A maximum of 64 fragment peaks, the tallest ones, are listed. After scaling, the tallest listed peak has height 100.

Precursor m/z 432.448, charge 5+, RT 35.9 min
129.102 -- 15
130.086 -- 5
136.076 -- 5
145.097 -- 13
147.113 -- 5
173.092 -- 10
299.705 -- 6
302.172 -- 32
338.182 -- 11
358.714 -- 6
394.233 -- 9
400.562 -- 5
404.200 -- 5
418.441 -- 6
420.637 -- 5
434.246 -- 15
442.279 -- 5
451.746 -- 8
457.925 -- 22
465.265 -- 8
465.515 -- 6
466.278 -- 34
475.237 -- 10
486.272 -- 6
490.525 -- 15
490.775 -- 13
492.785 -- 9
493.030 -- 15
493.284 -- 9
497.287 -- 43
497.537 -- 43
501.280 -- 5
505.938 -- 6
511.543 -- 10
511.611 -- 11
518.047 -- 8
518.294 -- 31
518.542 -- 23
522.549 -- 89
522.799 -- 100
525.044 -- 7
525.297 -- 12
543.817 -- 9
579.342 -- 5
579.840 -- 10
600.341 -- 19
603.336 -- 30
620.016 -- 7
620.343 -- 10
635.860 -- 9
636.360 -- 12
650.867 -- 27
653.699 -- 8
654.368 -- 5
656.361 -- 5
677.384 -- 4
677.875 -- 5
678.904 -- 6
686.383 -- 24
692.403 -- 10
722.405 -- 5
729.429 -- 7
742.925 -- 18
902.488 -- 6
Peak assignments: 147.11 y1, 466.28 y3, 603.34 y4, 302.17 y4++, 358.71 y5++, 394.23 y6++, 902.49 y7, 451.75 y7++, 501.28 y8++, 511.61 y12+++, 173.09 b2, 442.28 b4, 579.34 b10++, 686.38 b12++, 457.93 b12+++, 129.10 y1-H2O, 130.09 y1-NH3, 677.38 b12-H2O++, 677.88 b12-NH3++, 145.10 a2, 338.18 THV internal, 136.08 imm. Y
Shortlist:
1. ATLRALHRTHVDALHYRK	99%
Modified residues: none; Molecular formula: C95H156N34O24; Monoisotopic mass: 2157.2032 Da; Intensity explained: 29%; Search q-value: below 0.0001; Organism: Trichoplusia ni; Observed mass: 2157.204 Da

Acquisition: The sample comes from Trichoplusia ni. Experimental condition: strain: High Five cells; material: purified recombinant human UBR4/KCMF1/CALM1 complex with copurified insect proteins; extract: HisTrap affinity and size-exclusion purification. Enzyme used for proteolysis: trypsin. Recorded with HCD fragmentation (instrument: Orbitrap Exploris 480).